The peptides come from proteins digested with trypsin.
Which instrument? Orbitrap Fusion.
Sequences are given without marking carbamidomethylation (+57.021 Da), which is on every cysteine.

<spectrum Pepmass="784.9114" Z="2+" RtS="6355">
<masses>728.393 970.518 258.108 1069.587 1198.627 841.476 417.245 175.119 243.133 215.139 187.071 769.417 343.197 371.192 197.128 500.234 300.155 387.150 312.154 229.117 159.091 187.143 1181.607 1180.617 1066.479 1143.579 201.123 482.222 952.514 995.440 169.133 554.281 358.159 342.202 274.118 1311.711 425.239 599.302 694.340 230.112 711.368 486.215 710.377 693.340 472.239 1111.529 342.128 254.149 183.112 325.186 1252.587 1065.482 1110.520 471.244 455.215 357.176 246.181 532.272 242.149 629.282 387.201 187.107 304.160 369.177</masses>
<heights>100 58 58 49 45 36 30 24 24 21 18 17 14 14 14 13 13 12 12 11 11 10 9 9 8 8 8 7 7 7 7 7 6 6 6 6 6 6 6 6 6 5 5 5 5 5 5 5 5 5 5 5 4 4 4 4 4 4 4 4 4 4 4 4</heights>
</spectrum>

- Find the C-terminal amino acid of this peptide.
  R (arginine).

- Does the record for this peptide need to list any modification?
  Negative.

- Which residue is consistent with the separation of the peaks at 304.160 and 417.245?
  The gap comes to 113.085. The residue that fits is leucine or isoleucine (L/I), residue mass 113.084.

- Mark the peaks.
  169.133	internal PV-CO
175.119	y1
187.071	internal GE
197.128	internal PV
201.123	internal EV-CO
215.139	internal EI-CO
229.117	internal EV
230.112	a3
243.133	internal EI
258.108	b3
300.155	internal GEI
304.160	y2
312.154	internal PVD
342.202	internal IEV
343.197	a4
358.159	internal EVE
371.192	b4
417.245	y3
425.239	internal IPVD
471.244	internal EIEV
472.239	a5
482.222	b5-H2O
500.234	b5
532.272	y4
554.281	internal PVDLE
599.302	b6
710.377	y6-H2O
711.368	y6-NH3
728.393	y6
841.476	y7
952.514	y8-H2O
970.518	y8
1069.587	y9
1180.617	y10-H2O
1181.607	y10-NH3
1198.627	y10
1311.711	y11

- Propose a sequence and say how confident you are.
  AGEIEVEIPVDLER, very strong

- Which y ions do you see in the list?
  y1, y2, y3, y4, y6, y7, y8, y9, y10 and y11.

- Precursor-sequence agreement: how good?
  Computed m/z 784.9120, giving -0.7 ppm error.